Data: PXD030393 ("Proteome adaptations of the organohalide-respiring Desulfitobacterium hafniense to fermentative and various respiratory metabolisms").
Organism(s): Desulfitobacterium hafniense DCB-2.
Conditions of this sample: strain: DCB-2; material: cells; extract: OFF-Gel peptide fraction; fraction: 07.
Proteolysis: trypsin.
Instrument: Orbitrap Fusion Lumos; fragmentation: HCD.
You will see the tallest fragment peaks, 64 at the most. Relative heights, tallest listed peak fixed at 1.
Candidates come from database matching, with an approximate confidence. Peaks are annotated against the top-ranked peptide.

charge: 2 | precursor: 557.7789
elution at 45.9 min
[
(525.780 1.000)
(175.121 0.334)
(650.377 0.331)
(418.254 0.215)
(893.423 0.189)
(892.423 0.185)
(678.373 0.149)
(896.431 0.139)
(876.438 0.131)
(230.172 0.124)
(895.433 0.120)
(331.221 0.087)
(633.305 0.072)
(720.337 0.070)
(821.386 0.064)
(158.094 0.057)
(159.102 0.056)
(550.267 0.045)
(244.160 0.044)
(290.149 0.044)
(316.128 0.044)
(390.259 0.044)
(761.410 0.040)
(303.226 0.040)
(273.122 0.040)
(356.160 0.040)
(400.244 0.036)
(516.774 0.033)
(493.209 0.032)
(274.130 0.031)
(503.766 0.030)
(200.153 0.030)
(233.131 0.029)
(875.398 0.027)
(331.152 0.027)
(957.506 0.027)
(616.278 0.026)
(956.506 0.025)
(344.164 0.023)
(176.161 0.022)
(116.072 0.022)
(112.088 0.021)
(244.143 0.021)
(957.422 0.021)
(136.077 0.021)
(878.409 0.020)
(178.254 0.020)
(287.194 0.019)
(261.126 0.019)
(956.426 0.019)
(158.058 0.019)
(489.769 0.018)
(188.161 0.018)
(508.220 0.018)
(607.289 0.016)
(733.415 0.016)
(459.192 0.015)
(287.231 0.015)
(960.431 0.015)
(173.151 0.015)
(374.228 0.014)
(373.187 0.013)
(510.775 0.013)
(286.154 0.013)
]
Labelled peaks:
| m/z | ion |
|---|---|
| 112.088 | immonium R-NH3 |
| 136.077 | immonium Y |
| 158.094 | y_1-NH3 |
| 175.121 | y_1 |
| 230.172 | whole tag |
| 273.122 | y_2-NH3 |
| 290.149 | y_2 |
| 303.226 | a_1 |
| 331.221 | b_1 |
| 373.187 | y_3-CH4SO |
| 390.259 | a_2 |
| 400.244 | b_2-H2O |
| 418.254 | b_2 |
| 525.780 | precursor-CH4SO++ |
| 633.305 | y_5-CH4SO |
| 650.377 | a_4 |
| 678.373 | b_4 |
| 720.337 | y_6-CH4SO |
| 761.410 | b_5-CH4SO |
| 876.438 | b_6-CH4SO |
Proposed peptide: (+229.16)-TSPYM(+15.99)DR 99%
Modified residues: a TMT 6/10/11-plex tag on the N-terminus and oxidation on M5 | Precursor mass error: +9.4 ppm | Intensity explained: 63% | Cleavages seen: 5 of 6 | From protein: Helix-turn-helix type 11 domain protein (Dhaf_4253, B8FUI9) | Protein positions: 65-71 | Organism: Desulfitobacterium hafniense | Neutral mass: 1113.543 Da | Residues the ladder does not order: P3-Y4